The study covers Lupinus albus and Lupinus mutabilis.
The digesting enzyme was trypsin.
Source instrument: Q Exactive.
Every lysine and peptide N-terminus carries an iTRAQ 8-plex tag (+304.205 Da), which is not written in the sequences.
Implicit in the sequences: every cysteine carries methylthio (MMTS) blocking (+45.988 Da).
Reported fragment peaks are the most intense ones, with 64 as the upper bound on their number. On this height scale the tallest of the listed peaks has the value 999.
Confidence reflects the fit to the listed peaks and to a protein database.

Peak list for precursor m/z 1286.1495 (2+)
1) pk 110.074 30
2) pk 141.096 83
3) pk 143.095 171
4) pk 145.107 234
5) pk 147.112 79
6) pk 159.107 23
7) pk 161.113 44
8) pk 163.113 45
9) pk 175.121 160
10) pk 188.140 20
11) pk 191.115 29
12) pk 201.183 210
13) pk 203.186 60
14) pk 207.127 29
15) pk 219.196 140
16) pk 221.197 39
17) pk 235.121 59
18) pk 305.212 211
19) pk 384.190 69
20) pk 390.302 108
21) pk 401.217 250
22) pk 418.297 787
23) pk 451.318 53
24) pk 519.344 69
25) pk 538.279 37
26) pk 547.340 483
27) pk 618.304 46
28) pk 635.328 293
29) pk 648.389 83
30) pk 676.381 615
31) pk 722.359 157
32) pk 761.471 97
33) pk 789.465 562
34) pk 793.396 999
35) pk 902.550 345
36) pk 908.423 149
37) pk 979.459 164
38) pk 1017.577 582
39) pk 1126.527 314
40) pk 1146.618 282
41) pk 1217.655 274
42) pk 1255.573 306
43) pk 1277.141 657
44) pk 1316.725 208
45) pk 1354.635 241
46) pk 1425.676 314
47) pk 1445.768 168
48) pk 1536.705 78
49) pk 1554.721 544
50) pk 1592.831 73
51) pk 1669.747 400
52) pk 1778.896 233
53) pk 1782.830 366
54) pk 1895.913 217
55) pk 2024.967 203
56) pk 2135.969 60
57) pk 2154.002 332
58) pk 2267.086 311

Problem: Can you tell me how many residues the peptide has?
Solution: Its length is 20 residues.

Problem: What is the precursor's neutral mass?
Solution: First m/z − 1.00728, then × 2: 2570.284 Da.

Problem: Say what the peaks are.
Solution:
175.121 y1 +R
401.217 y3 +PE
635.328 y5 +PH
722.359 y6 +S
793.396 y7 +A
908.423 y8 +D
979.459 y9 +A
1126.527 y10 +F
1255.573 y11 +E
1354.635 y12 +V
1425.676 y13 +A
1554.721 y14 +E
1669.747 y15 +D
1782.830 y16 +L
1895.913 y17 +L
2024.967 y18 +E
2154.002 y19 +E
418.297 b1 +I
547.340 b2 +E
676.381 b3 +E
789.465 b4 +L
902.550 b5 +L
1017.577 b6 +D
1146.618 b7 +E
1217.655 b8 +A
1316.725 b9 +V
1445.768 b10 +E
1592.831 b11 +F
1778.896 b13 +AD
384.190 y3-17
618.304 y5-17
1536.705 y14-18
390.302 a1
519.344 a2
648.389 a3
761.471 a4
1277.141 p-18(2+)
235.121 int PH
305.212 whole tag

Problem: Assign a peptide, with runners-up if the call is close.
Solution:
1) IEELLDEAVEFADASPHPER, 99%

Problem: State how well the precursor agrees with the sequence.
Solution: m/z calculated: 1286.1476. Resulting error: +1.5 ppm.

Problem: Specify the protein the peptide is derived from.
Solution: Pyruvate dehydrogenase E1 component subunit alpha (LLUT_LOCUS19075, A0AAV1X9W6, Lupinus luteus), residues 381 to 400.

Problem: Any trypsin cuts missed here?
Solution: Missed sites: 0.

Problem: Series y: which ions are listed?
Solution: y1, y3, y5, y6, y7, y8, y9, y10, y11, y12, y13, y14, y15, y16, y17, y18 and y19.